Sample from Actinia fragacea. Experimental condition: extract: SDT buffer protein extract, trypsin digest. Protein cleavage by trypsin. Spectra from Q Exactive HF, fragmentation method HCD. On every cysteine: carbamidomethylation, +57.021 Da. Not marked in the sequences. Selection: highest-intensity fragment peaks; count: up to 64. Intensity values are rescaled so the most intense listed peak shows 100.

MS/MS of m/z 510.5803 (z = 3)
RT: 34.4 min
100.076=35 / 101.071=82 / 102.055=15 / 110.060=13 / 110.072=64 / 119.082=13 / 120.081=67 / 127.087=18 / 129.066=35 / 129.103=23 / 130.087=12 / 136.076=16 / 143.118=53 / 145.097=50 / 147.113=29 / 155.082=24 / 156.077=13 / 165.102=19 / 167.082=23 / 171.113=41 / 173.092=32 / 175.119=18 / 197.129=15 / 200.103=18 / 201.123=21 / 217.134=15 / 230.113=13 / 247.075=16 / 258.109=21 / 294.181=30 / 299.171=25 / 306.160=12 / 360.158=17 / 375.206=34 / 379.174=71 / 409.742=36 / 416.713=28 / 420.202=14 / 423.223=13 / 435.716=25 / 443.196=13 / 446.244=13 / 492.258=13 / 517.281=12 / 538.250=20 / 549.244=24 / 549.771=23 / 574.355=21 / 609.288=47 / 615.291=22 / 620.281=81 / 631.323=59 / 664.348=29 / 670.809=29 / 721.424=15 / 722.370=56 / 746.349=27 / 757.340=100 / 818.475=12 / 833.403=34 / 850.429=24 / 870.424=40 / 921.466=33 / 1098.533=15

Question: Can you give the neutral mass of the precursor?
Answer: 1528.719 Da = 3 × (m/z − 1.00728).

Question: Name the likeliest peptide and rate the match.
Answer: ATQMDIIHAENMR (confidence 99%)

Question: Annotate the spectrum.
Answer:
101.07,immonium Q
102.06,immonium E
110.07,immonium H
145.10,a2
155.08,b2-H2O
173.09,b2
175.12,y1
306.16,y2
360.16,internal MDI
379.17,y6(2+)
420.20,y3
435.72,y7(2+)
492.26,y8(2+)
549.24,y4
549.77,y9(2+)
615.29,y10(2+)
620.28,y5
670.81,y11-NH3(2+)
757.34,y6
870.42,y7
1098.53,y9

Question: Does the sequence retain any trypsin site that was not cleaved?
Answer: It has none.

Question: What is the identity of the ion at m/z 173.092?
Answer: m/z 173.092 is b2: the first 2 residues (AT), charge 1+.